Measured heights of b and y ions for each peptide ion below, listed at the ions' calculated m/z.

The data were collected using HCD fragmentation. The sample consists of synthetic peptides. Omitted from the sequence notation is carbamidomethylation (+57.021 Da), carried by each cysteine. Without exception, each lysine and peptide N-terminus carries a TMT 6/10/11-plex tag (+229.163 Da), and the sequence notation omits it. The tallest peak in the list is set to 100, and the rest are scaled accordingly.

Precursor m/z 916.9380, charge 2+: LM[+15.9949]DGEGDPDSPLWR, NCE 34
175.1190 19 y1
343.2543 22 b1
361.1983 3 y2
490.2897 3 b2
571.3351 9 y4
605.3166 13 b3
658.3671 100 y5
791.3807 3 b5
870.4468 95 y7
963.4291 25 b7
1042.4952 3 y9
1175.5088 5 b9
1228.5593 9 y11
1262.5408 1 b10
1343.5862 1 y12

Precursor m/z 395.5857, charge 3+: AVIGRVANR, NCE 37
145.0846 3 y2^2
175.1190 42 y1
289.1619 8 y2
301.2073 57 b1
308.1879 1 y5^2
336.6986 2 y6^2
360.1990 34 y3
363.7448 19 b5^2
393.2407 5 y7^2
400.2757 100 b2
442.7749 13 y8^2
448.7976 6 b7^2
459.2674 37 y4
505.8191 17 b8^2
513.3598 22 b3
570.3813 15 b4
672.3900 3 y6
785.4741 3 y7

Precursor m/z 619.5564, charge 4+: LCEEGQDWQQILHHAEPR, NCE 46
175.1190 25 y1
272.1717 100 y2
305.1588 8 y5^2
343.2543 49 b1
373.6883 7 y6^2
401.2143 5 y3
430.2303 2 y7^2
472.2514 25 y4
486.7723 1 y8^2
503.2849 56 b2
609.3104 37 y5
615.2993 1 y15^3
632.3275 42 b3
746.3693 21 y6
761.3701 16 b4
818.3916 7 b5
859.4533 15 y7
946.4501 2 b6
972.5374 5 y8
1061.4771 6 b7
1100.5959 4 y9
1228.6545 1 y10

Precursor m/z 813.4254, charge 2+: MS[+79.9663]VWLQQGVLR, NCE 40
175.1190 73 y1
288.2030 13 y2
361.2107 55 b1
444.2929 21 y4
572.3515 16 y5
700.4100 28 y6
813.4941 100 y7
926.4409 11 b5
999.5734 37 y8
1098.6418 34 y9

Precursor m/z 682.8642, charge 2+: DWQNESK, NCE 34
345.1971 100 b1
376.2757 42 y1
463.3078 58 y2
531.2765 41 b2
592.3503 23 y3
659.3350 38 b3
706.3933 47 y4
773.3780 17 b4
834.4518 34 y5
902.4205 29 b5
989.4526 9 b6
1020.5312 47 y6